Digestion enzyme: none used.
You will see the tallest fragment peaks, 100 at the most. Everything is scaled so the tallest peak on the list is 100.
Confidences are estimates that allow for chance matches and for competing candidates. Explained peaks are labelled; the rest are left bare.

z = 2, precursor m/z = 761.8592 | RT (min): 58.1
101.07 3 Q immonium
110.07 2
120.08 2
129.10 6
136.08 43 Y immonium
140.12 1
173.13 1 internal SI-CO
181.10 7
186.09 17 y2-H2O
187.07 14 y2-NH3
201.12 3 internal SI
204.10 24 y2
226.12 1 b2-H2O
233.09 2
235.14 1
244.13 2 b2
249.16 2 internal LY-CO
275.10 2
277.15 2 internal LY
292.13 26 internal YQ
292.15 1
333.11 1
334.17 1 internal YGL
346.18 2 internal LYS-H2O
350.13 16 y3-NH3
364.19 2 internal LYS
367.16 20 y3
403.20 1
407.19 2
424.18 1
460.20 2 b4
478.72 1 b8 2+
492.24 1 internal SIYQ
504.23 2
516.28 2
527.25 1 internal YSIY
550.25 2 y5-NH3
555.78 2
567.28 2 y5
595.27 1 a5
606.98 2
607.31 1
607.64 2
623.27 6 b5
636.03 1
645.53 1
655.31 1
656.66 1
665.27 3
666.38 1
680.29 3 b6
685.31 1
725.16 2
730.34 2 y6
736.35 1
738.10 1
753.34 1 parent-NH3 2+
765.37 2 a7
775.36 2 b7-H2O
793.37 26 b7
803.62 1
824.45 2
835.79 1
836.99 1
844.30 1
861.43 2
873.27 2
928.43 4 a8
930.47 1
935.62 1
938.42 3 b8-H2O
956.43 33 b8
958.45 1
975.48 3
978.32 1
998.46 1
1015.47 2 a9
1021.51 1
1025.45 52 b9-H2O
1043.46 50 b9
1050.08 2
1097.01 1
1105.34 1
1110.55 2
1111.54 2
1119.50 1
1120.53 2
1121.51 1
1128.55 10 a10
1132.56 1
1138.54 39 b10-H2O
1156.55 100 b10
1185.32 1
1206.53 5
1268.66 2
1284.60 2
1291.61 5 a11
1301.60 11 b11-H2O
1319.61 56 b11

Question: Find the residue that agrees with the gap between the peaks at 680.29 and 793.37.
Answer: Peak-to-peak difference 113.08; matches leucine or isoleucine (L/I), residue mass 113.08.

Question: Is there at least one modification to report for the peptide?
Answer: No, there is none to report.

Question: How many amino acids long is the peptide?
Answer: Number of residues: 13.

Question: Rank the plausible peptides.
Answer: KDSEYGLYSIYQG 99%

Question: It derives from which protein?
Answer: TNF superfamily member 10 (TNFSF10, A0ABI0P795), residues 299 to 311 (not unique: other genes encoding it, 1).

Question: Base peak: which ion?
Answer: For m/z 1156.55, the assignment is b10: the first 10 residues (KDSEYGLYSI), charge 1+.